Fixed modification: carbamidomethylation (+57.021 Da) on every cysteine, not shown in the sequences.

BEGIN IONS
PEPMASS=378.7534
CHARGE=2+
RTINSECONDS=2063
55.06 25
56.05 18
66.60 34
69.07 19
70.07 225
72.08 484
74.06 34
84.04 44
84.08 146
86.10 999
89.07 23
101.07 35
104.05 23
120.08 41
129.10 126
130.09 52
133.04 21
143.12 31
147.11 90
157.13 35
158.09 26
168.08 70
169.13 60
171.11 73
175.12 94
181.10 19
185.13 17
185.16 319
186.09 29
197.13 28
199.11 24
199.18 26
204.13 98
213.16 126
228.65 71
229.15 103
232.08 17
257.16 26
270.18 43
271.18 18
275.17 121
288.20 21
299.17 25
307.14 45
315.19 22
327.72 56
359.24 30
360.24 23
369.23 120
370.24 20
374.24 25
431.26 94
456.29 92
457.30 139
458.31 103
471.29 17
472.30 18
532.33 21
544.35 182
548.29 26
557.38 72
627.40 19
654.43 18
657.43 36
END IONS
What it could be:
1. VLLGVAGK - 99%
Elemental formula: C35H65N9O9
Theoretical neutral mass: 755.4905 Da
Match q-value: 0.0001
Species: Myxococcus xanthus
Measured neutral mass: 755.492 Da
Peak assignments: {"imm V": 72.08, "imm K-NH3": 84.08, "imm L/I": 86.10, "y1-H2O": 129.10, "y1-NH3": 130.09, "internal LG-CO": 143.12, "y1": 147.11, "internal LG": 171.11, "a2": 185.16, "y2": 204.13, "b2": 213.16, "y3-H2O": 257.16, "internal LGV": 270.18, "y3": 275.17, "precursor-NH3 2+": 370.24, "y4": 374.24, "y5": 431.26, "y6": 544.35, "y7": 657.43}

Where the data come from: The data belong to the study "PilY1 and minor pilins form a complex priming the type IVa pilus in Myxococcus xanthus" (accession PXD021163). Origin (species): Myxococcus xanthus DK 1622. enzyme=trypsin. Data acquired on Q Exactive.